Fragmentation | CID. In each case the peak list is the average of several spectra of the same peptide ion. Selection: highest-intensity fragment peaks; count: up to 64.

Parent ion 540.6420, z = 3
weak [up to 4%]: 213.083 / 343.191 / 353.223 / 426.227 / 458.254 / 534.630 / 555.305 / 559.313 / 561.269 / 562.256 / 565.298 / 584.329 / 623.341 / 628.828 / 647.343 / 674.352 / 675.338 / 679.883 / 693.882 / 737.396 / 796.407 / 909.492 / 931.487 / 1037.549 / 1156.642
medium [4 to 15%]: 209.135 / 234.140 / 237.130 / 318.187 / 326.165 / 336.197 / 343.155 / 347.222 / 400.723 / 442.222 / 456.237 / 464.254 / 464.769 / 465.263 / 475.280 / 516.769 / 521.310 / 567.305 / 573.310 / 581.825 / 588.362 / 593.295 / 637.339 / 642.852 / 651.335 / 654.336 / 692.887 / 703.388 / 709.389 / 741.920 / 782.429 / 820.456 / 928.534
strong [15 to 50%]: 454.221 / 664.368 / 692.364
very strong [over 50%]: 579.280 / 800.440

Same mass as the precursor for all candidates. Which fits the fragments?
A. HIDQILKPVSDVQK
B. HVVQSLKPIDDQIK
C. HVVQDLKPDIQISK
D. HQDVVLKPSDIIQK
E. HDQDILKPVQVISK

It's C: HVVQDLKPDIQISK. b and y ions matched to peaks: 2 for A, 9 for B, 24 for C, 11 for D and 6 for E.

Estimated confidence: high
Identified fragments:
| m/z | ion |
|---|---|
| 800.440 | y7 |
| 579.280 | b5 |
| 692.364 | b6 |
| 454.221 | int. PDIQ |
| 664.368 | a6 |
| 703.388 | y6 |
| 400.723 | y7^2+ |
| 567.305 | int. PDIQI |
| 588.362 | y5 |
| 237.130 | b2 |
| 336.197 | b3 |
| 820.456 | b7 |
| 741.920 | y13^2+ |
| 637.339 | b11^2+ |
| 464.254 | b4 |
| 928.534 | y8 |
| 573.310 | b10^2+ |
| 209.135 | a2 |
| 516.769 | b9^2+ |
| 343.155 | int. VQD |
| 318.187 | b3-18 |
| 782.429 | y7-18 |
| 326.165 | int. PDI |
| 234.140 | y2 |
| 475.280 | y4 |
| 347.222 | y3 |
| 642.852 | y11^2+ |
| 654.336 | int. PDIQIS |
| 521.310 | y9^2+ |
| 464.769 | y8^2+ |
| 456.237 | int. VQDL |
| 465.263 | y8^2+ isotope |
| 442.222 | int. VVQD |
| 693.882 | b12^2+ |
| 675.338 | b6-17 |
| 674.352 | b6-18 |
| 628.828 | b11-17^2+ |
| 458.254 | y4-17 |
| 562.256 | b5-17 |
| 1156.642 | y10 |
| 534.630 | prec-18^3+ |
| 561.269 | b5-18 |
| 343.191 | y6-18^2+ |
| 213.083 | int. PD |
| 737.396 | b13^2+ |